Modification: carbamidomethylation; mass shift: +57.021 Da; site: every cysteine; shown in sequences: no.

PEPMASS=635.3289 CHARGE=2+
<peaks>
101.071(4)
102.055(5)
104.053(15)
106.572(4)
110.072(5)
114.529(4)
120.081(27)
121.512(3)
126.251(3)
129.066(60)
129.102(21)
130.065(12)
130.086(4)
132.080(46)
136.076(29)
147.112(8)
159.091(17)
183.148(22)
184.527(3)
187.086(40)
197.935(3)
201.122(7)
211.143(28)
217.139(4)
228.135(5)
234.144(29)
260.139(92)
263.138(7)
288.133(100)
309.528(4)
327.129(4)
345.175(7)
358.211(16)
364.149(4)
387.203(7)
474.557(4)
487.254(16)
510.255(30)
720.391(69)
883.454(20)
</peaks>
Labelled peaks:
imm(E): 102.06
imm(F): 120.08
y1-H2O: 129.10
y1-NH3: 130.09
imm(Y): 136.08
y1: 147.11
imm(W): 159.09
internal PL-CO: 183.15
internal PL: 211.14
y2: 234.14
a2: 260.14
internal VY: 263.14
b2: 288.13
y3-H2O: 345.18
internal PLF: 358.21
internal FES: 364.15
b3: 387.20
internal PLFE: 487.25
y4: 510.26
y6: 720.39
y7: 883.45
Candidate: TWVYPLFESK (99%)
Chemical formula: C63H88N12O16 | Calculated mass: 1268.6441 Da | Explained intensity: 71% | Bond coverage: 6 of 9 | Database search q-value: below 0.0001 | Precursor neutral mass: 1268.643 Da | Order not fixed by the main ion series: T1-W2, P5-L6, F7-E8

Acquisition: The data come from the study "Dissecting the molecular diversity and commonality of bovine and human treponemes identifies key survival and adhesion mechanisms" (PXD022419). Conditions of this sample: material: cell pellet. Protein digestion was performed with trypsin. Instrument used: Q Exactive.